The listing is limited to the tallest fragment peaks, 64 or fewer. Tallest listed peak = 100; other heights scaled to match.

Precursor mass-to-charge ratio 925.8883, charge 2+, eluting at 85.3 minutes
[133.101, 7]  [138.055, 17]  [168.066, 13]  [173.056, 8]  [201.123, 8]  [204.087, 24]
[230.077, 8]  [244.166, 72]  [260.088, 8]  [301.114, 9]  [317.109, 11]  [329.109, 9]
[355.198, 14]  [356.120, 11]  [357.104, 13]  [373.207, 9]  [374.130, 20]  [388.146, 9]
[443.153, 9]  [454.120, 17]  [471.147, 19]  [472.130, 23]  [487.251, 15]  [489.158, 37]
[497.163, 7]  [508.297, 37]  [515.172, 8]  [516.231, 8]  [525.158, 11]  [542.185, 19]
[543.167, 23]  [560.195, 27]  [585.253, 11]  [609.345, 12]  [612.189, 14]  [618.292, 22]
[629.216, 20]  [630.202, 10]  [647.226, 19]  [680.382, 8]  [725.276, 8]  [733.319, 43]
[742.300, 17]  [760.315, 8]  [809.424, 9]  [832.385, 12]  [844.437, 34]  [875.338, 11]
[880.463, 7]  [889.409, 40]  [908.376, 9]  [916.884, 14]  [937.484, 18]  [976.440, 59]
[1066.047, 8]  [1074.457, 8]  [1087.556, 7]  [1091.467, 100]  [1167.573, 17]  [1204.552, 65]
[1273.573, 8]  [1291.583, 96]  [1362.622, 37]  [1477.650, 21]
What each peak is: 1091.467: y10, 1291.583: y12, 244.166: y2, 1204.552: y11, 976.440: y9, 733.319: y6, 889.409: y8, 489.158: b5, 1362.622: y13, 560.195: b6, 472.130: b5-NH3, 543.167: b6-NH3, 618.292: y5, 1477.650: y14, 374.130: b4, 629.216: b7-H2O, 542.185: b6-H2O, 471.147: b5-H2O, 647.226: b7, 742.300: b8-H2O, 487.251: y4, 355.198: y3-H2O, 916.884: p-H2O 2+, 357.104: b4-NH3, 832.385: y7, 317.109: internal SND, 356.120: b4-H2O, 875.338: b9, 630.202: b7-NH3, 388.146: internal SNDA, 301.114: internal NDA, 373.207: y3, 760.315: b8, 173.056: b2, 230.077: internal ND, 201.123: internal SL, 260.088: b3, 1273.573: y12-H2O
Call: N(+0.98)GSNDASLDSGVDMNEPK
Reliability: 0.99
Not ruled out: none found
Monoisotopic mass: 1849.7636 Da; Bond coverage: 15 of 17; Protein match: Protein FAM171A1 (FAM171A1, Q5VUB5); Protein's organism: Homo sapiens; Precursor neutral mass: 1849.762 Da

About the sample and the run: Biological source: Homo sapiens. Experimental condition: material: cells; strain: 143B.TK- and its rho0 derivative (mixed); method: SILAC labelling, Q Exactive; silac mix: rho0 cells versus parental 143B.TK- cells. Proteins were subjected to digestion with trypsin. Peptides were fragmented with HCD.